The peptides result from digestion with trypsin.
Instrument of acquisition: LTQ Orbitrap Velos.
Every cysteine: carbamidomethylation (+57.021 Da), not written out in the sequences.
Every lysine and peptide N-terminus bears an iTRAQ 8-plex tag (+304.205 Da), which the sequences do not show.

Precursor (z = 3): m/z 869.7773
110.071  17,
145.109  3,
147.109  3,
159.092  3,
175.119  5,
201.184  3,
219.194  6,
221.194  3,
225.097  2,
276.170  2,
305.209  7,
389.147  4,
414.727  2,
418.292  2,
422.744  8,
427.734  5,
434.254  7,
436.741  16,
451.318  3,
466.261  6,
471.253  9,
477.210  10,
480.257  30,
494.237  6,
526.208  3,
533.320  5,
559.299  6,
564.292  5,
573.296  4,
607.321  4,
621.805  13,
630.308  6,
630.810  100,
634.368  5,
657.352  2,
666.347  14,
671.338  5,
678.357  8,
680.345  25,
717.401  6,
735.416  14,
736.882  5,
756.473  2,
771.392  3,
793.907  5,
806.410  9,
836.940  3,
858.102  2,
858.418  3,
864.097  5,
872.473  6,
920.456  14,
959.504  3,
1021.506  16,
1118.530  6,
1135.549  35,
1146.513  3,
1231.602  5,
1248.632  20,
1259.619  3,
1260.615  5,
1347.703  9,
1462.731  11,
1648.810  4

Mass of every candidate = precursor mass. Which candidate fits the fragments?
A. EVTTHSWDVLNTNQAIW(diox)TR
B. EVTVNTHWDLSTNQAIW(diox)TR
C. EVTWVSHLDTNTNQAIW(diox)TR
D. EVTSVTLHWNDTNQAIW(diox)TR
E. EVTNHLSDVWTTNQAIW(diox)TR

It's A: EVTTHSWDVLNTNQAIW(diox)TR.

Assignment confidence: very likely
Assignments: 110.071: H immonium, 159.092: W immonium, 175.119: y(1), 225.097: int. HS, 276.170: y(2), 305.209: intact tag, 389.147: int. SWD, 427.734: b(5)-H2O²⁺, 434.254: b(1), 436.741: b(5)²⁺, 471.253: b(6)-H2O²⁺, 477.210: y(3)-NH3, 480.257: b(6)²⁺, 494.237: y(3), 533.320: b(2), 564.292: b(7)-H2O²⁺, 573.296: b(7)²⁺, 607.321: y(4), 621.805: b(8)-H2O²⁺, 630.810: b(8)²⁺, 634.368: b(3), 671.338: b(9)-H2O²⁺, 678.357: y(5), 680.345: b(9)²⁺, 717.401: b(4)-H2O, 735.416: b(4), 736.882: b(10)²⁺, 793.907: b(11)²⁺, 806.410: y(6), 864.097: prec-NH3³⁺, 872.473: b(5), 920.456: y(7), 959.504: b(6), 1021.506: y(8), 1118.530: y(9)-NH3, 1135.549: y(9), 1231.602: y(10)-NH3, 1248.632: y(10), 1260.615: b(8), 1347.703: y(11), 1462.731: y(12), 1648.810: y(13)